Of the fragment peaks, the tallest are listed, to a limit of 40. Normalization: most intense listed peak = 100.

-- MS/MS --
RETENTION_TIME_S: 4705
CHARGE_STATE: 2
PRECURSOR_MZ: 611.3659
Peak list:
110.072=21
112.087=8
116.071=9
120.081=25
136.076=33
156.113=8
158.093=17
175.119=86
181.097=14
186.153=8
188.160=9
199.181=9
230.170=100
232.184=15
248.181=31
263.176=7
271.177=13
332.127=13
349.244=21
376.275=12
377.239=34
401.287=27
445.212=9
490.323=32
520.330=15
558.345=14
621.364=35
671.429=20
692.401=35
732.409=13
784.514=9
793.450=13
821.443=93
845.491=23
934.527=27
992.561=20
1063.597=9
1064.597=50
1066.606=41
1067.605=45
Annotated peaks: imm. R-NH3 at 112.087 | imm. F at 120.081 | y(1)-NH3+ at 158.093 | y(1)+ at 175.119 | intact tag at 230.170 | y(2)-NH3+ at 271.177 | internal MAE at 332.127 | a(1)+ at 349.244 | b(1)+ at 377.239 | y(3)+ at 401.287 | internal IMAE at 445.212 | b(2)+ at 490.323 | b(3)+ at 621.364 | b(4)+ at 692.401 | y(6)+ at 732.409 | a(5)+ at 793.450 | b(5)+ at 821.443 | y(7)+ at 845.491 | b(6)+ at 934.527
Best candidate: [TMT6plex]-FIMAELIR 0.99
Modified residues: a TMT 6/10/11-plex tag on the N-terminus
Formula: C54[13C]4H97N12[15N]O13S
Calculated mass: 1220.7154 Da
Mass error: +1.5 ppm
Matched intensity: 61%
Bonds covered: 7 of 7
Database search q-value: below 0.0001
Neutral mass: 1220.717 Da
Residues the ladder does not order: none

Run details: The sample comes from Synechococcus elongatus PCC 7942 = FACHB-805. The peptides result from digestion with trypsin.